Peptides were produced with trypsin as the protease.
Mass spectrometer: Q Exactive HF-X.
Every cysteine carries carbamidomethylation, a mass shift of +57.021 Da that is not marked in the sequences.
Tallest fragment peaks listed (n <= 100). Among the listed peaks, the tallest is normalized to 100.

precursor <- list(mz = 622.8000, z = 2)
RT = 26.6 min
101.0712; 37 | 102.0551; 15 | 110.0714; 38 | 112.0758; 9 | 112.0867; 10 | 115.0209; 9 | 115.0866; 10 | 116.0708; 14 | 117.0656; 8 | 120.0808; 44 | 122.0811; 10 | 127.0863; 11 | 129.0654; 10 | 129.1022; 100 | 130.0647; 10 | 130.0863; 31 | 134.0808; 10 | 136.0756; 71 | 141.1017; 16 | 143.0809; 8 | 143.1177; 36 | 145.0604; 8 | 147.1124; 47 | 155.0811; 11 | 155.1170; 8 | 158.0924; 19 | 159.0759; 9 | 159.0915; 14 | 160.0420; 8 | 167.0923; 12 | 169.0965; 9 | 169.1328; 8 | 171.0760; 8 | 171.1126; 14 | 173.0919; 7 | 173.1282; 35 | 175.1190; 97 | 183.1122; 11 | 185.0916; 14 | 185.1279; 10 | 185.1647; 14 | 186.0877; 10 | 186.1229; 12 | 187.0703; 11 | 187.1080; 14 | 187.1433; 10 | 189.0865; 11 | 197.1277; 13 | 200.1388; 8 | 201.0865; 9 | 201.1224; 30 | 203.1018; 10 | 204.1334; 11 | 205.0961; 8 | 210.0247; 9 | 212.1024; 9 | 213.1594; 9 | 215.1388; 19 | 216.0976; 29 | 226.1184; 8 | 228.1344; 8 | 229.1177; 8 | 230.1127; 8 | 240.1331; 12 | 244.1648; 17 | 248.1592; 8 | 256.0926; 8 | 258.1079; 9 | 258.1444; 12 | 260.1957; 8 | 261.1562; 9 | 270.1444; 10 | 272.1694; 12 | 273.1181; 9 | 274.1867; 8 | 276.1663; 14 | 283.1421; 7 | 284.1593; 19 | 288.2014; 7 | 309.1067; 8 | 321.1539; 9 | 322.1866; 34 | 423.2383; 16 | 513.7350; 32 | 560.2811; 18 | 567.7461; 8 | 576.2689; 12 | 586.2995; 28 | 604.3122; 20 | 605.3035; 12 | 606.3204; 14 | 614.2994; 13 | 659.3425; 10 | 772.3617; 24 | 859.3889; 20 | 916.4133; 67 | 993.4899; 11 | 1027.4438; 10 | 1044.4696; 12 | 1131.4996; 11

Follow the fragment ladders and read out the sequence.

The precursor appears at m/z 622.8000 with charge 2+; its neutral mass is 1243.585 Da.

y ions: C-terminus first, starting mass water plus a proton (19.018):
y1 175.1190: +156.1012 = R
y2 276.1663: +101.0473 = T
y3 423.2383: +147.0720 = F
y4 586.2995: +163.0612 = Y
y ion 772.3617: +186.0622 = maybe W, or A + D, or E + G; order not shown
y ion 859.3889: +87.0272 = S
y ion 916.4133: +57.0244 = G
y ion 1044.4696: +128.0563 = Q
y ion 1131.4996: +87.0300 = S
Taking the last y ion from MH+ leaves 113.09 = L/I

These singly charged ions give only part of the sequence: LSQGS[186.0622]YFTR. Each L may be isoleucine.

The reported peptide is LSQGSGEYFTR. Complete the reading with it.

Gap 186.0622 -> GE (186.064)
The whole peptide comes to 1243.583 Da, against 1243.585 measured.

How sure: 99%
Marked peaks:
* 101.0712 = imm. Q
* 102.0551 = imm. E
* 112.0867 = imm. R-NH3
* 120.0808 = imm. F
* 136.0756 = imm. Y
* 158.0924 = y1-NH3+
* 173.1282 = a2+
* 175.1190 = y1+
* 183.1122 = b2-H2O+
* 201.1224 = b2+
* 273.1181 = internal SQG
* 276.1663 = y2+
* 423.2383 = y3+
* 513.7350 = y9-H2O++
* 586.2995 = y4+
* 772.3617 = y6+
* 859.3889 = y7+
* 916.4133 = y8+
* 1027.4438 = y9-NH3+
* 1044.4696 = y9+
* 1131.4996 = y10+